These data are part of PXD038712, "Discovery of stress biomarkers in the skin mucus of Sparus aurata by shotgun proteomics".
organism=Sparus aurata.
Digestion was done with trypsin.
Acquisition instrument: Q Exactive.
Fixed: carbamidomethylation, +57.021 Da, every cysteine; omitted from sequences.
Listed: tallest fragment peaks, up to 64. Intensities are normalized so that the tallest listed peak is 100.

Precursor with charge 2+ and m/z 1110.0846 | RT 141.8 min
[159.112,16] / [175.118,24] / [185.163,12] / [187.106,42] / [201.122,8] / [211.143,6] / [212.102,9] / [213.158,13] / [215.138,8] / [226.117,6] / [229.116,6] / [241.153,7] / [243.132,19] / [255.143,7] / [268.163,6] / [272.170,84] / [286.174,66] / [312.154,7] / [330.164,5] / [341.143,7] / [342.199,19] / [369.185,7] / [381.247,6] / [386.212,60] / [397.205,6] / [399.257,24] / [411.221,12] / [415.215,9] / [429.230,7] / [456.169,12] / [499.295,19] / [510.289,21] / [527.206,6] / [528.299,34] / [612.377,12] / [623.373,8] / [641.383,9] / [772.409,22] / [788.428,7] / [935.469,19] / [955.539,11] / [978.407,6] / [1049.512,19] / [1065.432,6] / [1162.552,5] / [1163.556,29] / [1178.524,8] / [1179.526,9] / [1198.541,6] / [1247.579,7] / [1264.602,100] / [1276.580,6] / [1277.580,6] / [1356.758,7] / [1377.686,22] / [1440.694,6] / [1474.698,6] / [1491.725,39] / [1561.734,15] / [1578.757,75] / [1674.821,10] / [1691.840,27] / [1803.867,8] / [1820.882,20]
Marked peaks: 175.12 y1 +R; 272.17 y2 +P; 386.21 y3 +N; 499.30 y4 +L; 612.38 y5 +L; 772.41 y6 +C; 935.47 y7 +Y; 1049.51 y8 +N; 1163.56 y9 +N; 1264.60 y10 +T; 1377.69 y11 +I; 1491.73 y12 +N; 1578.76 y13 +S; 1691.84 y14 +I; 1820.88 y15 +E; 187.11 b2 +SV; 286.17 b3 +V; 399.26 b4 +I; 528.30 b5 +E; 641.38 b6 +I; 955.54 b9 +SNI; 255.14 y2-NH3; 369.19 y3-NH3; 1247.58 y10-NH3; 1474.70 y12-NH3; 1561.73 y13-NH3; 1674.82 y14-NH3; 1803.87 y15-NH3; 268.16 b3-H2O; 381.25 b4-H2O; 510.29 b5-H2O; 623.37 b6-H2O; 159.11 a2; 185.16 int. VI-CO; 201.12 int. IS; 212.10 int. NP; 213.16 int. VI; 215.14 int. IT; 243.13 int. IE; 312.15 int. EIS-H2O; 330.16 int. EIS; 342.20 int. VIE
Assignment: SVVIEISNITNNYCLLNPR
How sure: probable
Modifications: only the fixed ones
Formula: C96H159N27O31S
Error: +5.9 ppm
Explained intensity: 86%
Bonds covered: 17 of 18
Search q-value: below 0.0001
Taxon: Sparus aurata
Measured neutral mass: 2218.155 Da